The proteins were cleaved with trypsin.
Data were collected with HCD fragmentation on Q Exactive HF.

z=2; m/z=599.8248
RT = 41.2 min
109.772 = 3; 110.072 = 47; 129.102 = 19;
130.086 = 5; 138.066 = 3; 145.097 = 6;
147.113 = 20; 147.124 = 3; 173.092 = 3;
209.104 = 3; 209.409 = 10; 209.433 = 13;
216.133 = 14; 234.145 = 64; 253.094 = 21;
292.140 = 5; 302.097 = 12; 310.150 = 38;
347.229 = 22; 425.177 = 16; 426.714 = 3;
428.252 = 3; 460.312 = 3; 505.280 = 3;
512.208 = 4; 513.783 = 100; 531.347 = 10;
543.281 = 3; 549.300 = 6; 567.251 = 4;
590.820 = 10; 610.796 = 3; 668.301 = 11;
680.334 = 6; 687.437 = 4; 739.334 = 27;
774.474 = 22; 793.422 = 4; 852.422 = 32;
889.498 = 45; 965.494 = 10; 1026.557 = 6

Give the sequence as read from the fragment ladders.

The precursor at m/z 599.8248, charge 2+, has a neutral mass of 1197.635 Da.

y series read C-terminus first; origin at water plus a proton (19.018):
y1 147.113: +128.095 = K
y2 234.145: +87.032 = S
y3 347.229: +113.084 = L/I
y4 460.312: +113.083 = L/I
y5 531.347: +71.035 = A
y? 687.437: +156.090 = a gap that fits R, or G + V (order open)
y? 774.474: +87.037 = S
y? 889.498: +115.024 = D
y? 1026.557: +137.059 = H
From the final y ion to the full peptide (MH+): 172.09 = a gap that fits A + T (order open)

Start at 1.007 (a proton) and follow the b series from the N-terminus:
b2 173.092: +172.085 = a gap that fits A + T (order open)
b3 310.150: +137.058 = H
b4 425.177: +115.027 = D
b5 512.208: +87.031 = S
b? 668.301: +156.093 = a gap that fits R, or G + V (order open)
b? 739.334: +71.033 = A
b? 852.422: +113.088 = L/I
b? 965.494: +113.072 = L/I
What is left from the last b ion to MH+ less water: 215.14 = a gap that fits K + S (order open)

Together the steps give [172.085 Da]HDS[156.093 Da]ALLSK, with each open stretch written as its mass. L is written for L/I.

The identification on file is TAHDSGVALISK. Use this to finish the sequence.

172.085: TA, 172.085 by calculation
156.093: GV, 156.090 by calculation
Peptide mass: 1197.635 Da (calculated).

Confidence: secure
Interpreted peaks: imm. H (110.072); y1-18 (129.102); y1-17 (130.086); a2 (145.097); y1 (147.113); b2 (173.092); int. AH (209.104); y2-18 (216.133); y2 (234.145); int. HD (253.094); b3-18 (292.140); b3 (310.150); y3 (347.229); b4 (425.177); b9^2 (426.714); y4 (460.312); b5 (512.208); y10^2 (513.783); y5 (531.347); y11^2 (549.300); prec-18^2 (590.820); b7 (668.301); y7 (687.437); b8 (739.334); y8 (774.474); b9 (852.422); y9 (889.498); b10 (965.494); y10 (1026.557)